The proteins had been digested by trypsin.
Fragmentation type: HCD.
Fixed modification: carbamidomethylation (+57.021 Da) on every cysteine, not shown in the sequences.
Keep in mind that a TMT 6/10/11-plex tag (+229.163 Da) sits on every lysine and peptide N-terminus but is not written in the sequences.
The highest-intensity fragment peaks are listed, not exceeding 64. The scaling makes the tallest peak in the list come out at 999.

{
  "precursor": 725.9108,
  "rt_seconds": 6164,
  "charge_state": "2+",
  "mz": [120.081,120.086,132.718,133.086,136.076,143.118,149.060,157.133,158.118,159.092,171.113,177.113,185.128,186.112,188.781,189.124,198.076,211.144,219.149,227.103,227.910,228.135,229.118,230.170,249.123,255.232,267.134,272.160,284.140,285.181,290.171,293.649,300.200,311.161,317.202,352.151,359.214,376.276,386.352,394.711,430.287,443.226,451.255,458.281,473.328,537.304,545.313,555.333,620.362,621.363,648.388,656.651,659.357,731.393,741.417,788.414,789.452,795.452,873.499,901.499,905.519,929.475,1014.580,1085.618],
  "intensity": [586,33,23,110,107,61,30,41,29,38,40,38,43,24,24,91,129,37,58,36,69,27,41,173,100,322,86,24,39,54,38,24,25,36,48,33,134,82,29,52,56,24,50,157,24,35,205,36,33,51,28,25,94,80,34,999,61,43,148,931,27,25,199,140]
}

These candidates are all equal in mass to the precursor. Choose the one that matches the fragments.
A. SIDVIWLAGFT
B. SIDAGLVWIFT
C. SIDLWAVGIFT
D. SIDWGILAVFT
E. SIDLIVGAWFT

Best fit: D
Matches among the b and y ions: 4 for A, 4 for B, 5 for C, 9 for D and 4 for E.

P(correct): 0.99
Fragment annotation: 788.414 b5; 901.499 b6; 120.081 imm(F); 545.313 b3; 1014.580 b7; 230.170 cleaved tag; 873.499 a6; 1085.618 b8; 249.123 y2-H2O; 267.134 y2; 731.393 b4; 143.118 int GI-CO; 430.287 b2; 317.202 b1; 185.128 int LA; 157.133 int LA-CO; 229.118 int ID; 171.113 int GI; 159.092 imm(W)